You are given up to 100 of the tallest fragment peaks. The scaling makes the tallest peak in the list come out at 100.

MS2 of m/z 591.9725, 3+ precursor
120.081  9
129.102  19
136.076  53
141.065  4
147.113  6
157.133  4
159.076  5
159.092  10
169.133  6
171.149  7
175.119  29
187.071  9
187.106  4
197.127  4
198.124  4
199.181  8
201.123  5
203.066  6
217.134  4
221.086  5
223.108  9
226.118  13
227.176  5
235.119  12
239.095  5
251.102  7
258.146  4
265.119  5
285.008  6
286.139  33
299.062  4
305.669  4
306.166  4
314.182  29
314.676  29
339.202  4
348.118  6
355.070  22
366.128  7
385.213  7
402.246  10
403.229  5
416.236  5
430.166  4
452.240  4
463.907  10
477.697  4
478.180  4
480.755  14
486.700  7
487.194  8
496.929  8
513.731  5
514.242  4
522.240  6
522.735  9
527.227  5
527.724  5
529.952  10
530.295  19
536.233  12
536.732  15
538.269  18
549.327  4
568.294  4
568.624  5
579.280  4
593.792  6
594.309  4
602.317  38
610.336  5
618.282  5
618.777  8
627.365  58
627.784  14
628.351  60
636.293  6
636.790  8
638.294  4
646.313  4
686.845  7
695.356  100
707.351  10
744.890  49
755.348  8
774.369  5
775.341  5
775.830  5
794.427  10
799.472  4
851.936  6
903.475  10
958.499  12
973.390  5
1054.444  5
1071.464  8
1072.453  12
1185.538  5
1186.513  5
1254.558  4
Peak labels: {"a2": 159.08, "Imm-W": 159.09, "y1": 175.12, "b2": 187.07, "a3": 258.15, "b3": 286.14, "b4": 385.21, "y7 2+": 416.24, "y8 2+": 480.76, "y12 3+": 496.93, "y13 3+": 529.95, "y9 2+": 538.27, "y14 3+": 568.29, "y14 3+ M+1": 568.62, "y10 2+": 602.32, "y11 2+": 695.36, "y12 2+": 744.89, "y13 2+": 794.43, "y14 2+": 851.94}
Possible identities:
#1 ADVVWKDEIMNAARR (prob. 99%)
Mods: none
Theoretical neutral mass: 1772.8992 Da
Matched intensity: 32%
From protein: EGF-like domain-containing protein (LOC127374539, A0A8C4H5Z3)
Species: Dicentrarchus labrax

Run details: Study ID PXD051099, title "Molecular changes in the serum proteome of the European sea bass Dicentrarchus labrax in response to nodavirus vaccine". The biological source of the sample is Dicentrarchus labrax. Sample details: material: blood serum. Digest: trypsin. The instrument in this experiment was Orbitrap Exploris 480.